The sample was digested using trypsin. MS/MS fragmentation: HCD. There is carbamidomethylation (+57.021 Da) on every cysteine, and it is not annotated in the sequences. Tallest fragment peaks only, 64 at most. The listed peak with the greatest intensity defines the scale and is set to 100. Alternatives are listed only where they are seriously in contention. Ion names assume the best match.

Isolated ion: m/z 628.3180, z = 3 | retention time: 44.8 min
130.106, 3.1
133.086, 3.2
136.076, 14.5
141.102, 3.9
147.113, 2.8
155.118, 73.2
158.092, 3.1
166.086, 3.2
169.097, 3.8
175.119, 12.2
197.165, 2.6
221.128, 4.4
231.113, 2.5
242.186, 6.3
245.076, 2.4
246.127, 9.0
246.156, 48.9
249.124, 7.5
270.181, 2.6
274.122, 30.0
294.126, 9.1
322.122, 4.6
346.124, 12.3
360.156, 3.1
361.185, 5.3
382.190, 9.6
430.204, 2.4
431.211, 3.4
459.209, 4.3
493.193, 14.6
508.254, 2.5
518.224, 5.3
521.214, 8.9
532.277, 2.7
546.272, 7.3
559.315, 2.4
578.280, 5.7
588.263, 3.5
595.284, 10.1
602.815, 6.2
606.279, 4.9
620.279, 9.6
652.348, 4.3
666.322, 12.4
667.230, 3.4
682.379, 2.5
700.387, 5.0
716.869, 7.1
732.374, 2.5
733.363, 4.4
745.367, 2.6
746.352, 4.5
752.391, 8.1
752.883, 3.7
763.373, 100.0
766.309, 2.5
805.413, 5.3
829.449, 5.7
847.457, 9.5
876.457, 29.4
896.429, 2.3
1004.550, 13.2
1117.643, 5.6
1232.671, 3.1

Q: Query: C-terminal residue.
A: Arginine (R)

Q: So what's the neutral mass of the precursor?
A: Computed: 1881.932 Da. Method: (m/z − 1.00728) × 3.

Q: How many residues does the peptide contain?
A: Number of residues: 16.

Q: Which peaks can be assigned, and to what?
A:
| m/z | ion |
|---|---|
| 763.373 | y7 |
| 246.156 | y2 |
| 274.122 | b2 |
| 876.457 | y8 |
| 493.193 | int(FTED) |
| 1004.550 | y9 |
| 666.322 | y6 |
| 346.124 | int(TED) |
| 175.119 | y1 |
| 595.284 | y5 |
| 382.190 | y7 2+ |
| 246.127 | a2 |
| 249.124 | int(FT) |
| 242.186 | int(LK) |
| 1117.643 | y10 |
| 805.413 | y14 2+ |
| 361.185 | y3 |
| 518.224 | int(PASFD) |
| 746.352 | y7-NH3 |
| 221.128 | int(FT-CO) |
| 459.209 | int(TEDL) |
| 141.102 | int(PA-CO) |
| 169.097 | int(PA) |
| 752.883 | b13-H2O 2+ |
| 1232.671 | y11 |
| 158.092 | y1-NH3 |
| 745.367 | y7-H2O |
| 508.254 | y4 |
| 231.113 | int(FT-H2O) |
| 766.309 | b6 |
| 245.076 | int(ED) |

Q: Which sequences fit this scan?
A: [Carbamyl]-VMFTEDLKLPASFDAR
Probability correct: 99%

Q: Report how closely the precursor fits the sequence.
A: Theory gives m/z 628.3171; the error is then +1.4 ppm.

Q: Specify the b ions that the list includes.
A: b2 and b6.